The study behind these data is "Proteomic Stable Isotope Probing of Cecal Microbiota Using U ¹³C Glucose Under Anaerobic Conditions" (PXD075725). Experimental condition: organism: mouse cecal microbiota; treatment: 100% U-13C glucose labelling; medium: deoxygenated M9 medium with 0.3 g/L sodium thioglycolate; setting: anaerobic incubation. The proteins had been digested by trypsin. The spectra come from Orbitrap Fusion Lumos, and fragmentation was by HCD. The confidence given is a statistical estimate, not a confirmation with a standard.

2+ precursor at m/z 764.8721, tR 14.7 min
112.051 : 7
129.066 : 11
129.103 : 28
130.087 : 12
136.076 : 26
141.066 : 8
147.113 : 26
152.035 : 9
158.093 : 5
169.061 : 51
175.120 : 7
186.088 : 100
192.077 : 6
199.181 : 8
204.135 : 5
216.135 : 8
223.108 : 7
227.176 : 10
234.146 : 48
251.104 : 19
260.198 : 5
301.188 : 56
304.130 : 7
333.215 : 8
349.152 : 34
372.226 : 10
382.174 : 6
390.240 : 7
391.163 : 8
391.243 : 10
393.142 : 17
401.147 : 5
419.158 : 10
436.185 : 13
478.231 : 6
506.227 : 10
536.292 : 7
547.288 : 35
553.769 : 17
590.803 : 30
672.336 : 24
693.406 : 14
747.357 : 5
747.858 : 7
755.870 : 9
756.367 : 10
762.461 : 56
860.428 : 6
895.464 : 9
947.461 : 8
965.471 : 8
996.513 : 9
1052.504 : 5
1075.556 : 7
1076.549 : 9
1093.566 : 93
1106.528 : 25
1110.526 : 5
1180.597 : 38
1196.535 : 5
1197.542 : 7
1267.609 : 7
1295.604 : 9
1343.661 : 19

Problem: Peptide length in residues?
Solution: Its length is 14 residues.

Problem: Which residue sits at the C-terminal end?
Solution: The residue is lysine (K).

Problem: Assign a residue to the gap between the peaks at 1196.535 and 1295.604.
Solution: The step is 99.069; valine (V) has residue mass 99.068 and matches it.

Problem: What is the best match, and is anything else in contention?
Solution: GQYSPTSDRGFVSK 99%

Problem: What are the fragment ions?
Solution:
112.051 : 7 unknown
129.066 : 11 unknown
129.103 : 28 y1-H2O
130.087 : 12 y1-NH3
136.076 : 26 imm Y
141.066 : 8 unknown
147.113 : 26 y1
152.035 : 9 unknown
158.093 : 5 a2
169.061 : 51 b2-NH3
175.120 : 7 unknown
186.088 : 100 b2
192.077 : 6 unknown
199.181 : 8 unknown
204.135 : 5 unknown
216.135 : 8 y2-H2O
223.108 : 7 internal-YS-CO
227.176 : 10 unknown
234.146 : 48 y2
251.104 : 19 internal-YS
260.198 : 5 unknown
301.188 : 56 unknown
304.130 : 7 unknown
333.215 : 8 y3
349.152 : 34 b3
372.226 : 10 unknown
382.174 : 6 unknown
390.240 : 7 unknown
391.163 : 8 unknown
391.243 : 10 unknown
393.142 : 17 unknown
401.147 : 5 unknown
419.158 : 10 b4-NH3
436.185 : 13 b4
478.231 : 6 unknown
506.227 : 10 unknown
536.292 : 7 unknown
547.288 : 35 y10++
553.769 : 17 unknown
590.803 : 30 y11++
672.336 : 24 y12++
693.406 : 14 y6
747.357 : 5 unknown
747.858 : 7 unknown
755.870 : 9 precursor-H2O++
756.367 : 10 precursor-NH3++
762.461 : 56 unknown
860.428 : 6 unknown
895.464 : 9 y8
947.461 : 8 unknown
965.471 : 8 unknown
996.513 : 9 y9
1052.504 : 5 unknown
1075.556 : 7 y10-H2O
1076.549 : 9 y10-NH3
1093.566 : 93 y10
1106.528 : 25 unknown
1110.526 : 5 unknown
1180.597 : 38 y11
1196.535 : 5 b11
1197.542 : 7 b11 isotope
1267.609 : 7 a12
1295.604 : 9 b12
1343.661 : 19 y12

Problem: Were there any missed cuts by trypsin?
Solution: Missed after R9; count 1.

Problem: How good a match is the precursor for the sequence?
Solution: Expected m/z 764.8732; deviation -1.4 ppm.

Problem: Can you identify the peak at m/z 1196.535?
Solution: At m/z 1196.535 the ion is b11, which denotes the first 11 residues (GQYSPTSDRGF), charge 1+.